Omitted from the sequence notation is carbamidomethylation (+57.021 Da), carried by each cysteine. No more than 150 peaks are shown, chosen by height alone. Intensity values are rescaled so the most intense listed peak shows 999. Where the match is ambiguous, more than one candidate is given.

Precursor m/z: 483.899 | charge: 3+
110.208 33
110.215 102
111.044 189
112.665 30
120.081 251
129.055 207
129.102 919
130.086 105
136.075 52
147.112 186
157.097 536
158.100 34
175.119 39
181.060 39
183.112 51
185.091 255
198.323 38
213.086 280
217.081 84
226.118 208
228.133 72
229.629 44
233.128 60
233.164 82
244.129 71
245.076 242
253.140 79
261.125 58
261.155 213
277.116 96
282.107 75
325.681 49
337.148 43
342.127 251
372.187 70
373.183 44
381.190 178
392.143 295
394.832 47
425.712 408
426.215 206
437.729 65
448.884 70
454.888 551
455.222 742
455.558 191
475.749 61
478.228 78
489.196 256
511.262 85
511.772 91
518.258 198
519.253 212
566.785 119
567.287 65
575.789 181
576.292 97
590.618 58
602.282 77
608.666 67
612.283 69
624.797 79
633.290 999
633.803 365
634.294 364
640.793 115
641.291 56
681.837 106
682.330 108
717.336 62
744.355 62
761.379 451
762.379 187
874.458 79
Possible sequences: {"SPDEFIKDEQNK": "99%"}
Modified residues: none | Cleavages seen: 10 of 11 | Protein: N-myc-interactor (NMI, Q13287) | Observed mass: 1448.675 Da
Peaks accounted for: 147.112 is y1, 261.155 is y2, 518.258 is y4, 633.290 is y5, 761.379 is y6, 381.190 is y6 2+, 874.458 is y7, 437.729 is y7 2+, 511.262 is y8 2+, 575.789 is y9 2+, 681.837 is y11 2+, 454.888 is y11 3+, 185.091 is b2, 129.102 is y1-H2O, 130.086 is y1-NH3, 244.129 is y2-NH3, 372.187 is y3-NH3, 744.355 is y6-NH3, 566.785 is y9-H2O 2+, 624.797 is y10-NH3 2+, 282.107 is b3-H2O, 157.097 is a2, 478.228 is parent-NH3 3+, 342.127 is internal-PDE, 392.143 is internal-DEF, 489.196 is internal-PDEF, 602.282 is internal-PDEFI, 120.081 is imm F, 158.100 is a2 isotope, 455.222 is y11 3+ isotope, 455.558 is y11 3+ 2nd isotope, 567.287 is y9-H2O 2+ isotope, 576.292 is y9 2+ isotope, 634.294 is y5 isotope, 762.379 is y6 isotope

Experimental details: The sample is from Homo sapiens. Precursors were fragmented using HCD.